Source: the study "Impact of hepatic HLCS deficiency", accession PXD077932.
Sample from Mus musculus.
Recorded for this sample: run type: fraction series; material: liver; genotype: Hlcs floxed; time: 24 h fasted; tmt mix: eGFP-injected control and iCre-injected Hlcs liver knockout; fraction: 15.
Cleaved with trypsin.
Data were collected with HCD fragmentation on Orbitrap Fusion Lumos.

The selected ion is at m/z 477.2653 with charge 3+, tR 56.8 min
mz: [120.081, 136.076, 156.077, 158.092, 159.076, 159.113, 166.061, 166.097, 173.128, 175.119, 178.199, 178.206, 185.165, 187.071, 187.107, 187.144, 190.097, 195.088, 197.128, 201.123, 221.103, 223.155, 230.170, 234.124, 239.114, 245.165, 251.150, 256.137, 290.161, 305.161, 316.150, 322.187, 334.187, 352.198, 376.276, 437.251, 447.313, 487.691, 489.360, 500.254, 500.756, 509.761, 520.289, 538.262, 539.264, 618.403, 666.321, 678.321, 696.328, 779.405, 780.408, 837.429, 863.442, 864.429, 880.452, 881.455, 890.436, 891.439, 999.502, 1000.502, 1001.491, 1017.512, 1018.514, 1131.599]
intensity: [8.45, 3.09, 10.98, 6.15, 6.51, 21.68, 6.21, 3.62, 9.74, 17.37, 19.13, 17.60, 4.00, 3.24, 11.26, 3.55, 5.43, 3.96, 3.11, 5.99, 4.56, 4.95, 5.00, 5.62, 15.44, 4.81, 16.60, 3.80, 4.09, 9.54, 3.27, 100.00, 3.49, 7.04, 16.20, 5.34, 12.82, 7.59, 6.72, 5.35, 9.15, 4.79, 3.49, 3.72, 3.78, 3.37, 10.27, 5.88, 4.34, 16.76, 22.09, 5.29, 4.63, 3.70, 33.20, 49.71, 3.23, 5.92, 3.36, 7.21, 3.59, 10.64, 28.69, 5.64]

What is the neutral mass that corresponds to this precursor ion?
Take the m/z, subtract 1.00728, multiply what remains by 3, and you get 1428.774 Da.

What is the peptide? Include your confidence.
ISVIHTLQTDFR
How sure: 99%

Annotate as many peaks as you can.
y1 (175.119), y2 (322.187), y4 (538.262), y5 (666.321), y6 (779.405), y7 (880.452), y8 (1017.512), b2 (201.123), y1-NH3 (158.092), y2-NH3 (305.161), y8-H2O (999.502), y8-H2O²⁺ (500.254), a2 (173.128), internal-IHT-H2O (334.187), internal-IHT (352.198), internal-SVIH (437.251), immonium F (120.081)

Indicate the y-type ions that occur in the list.
y1, y2, y4, y5, y6, y7 and y8.

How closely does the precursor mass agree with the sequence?
Theory gives m/z 477.2648; the error is then +1.1 ppm.

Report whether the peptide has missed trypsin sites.
None were missed.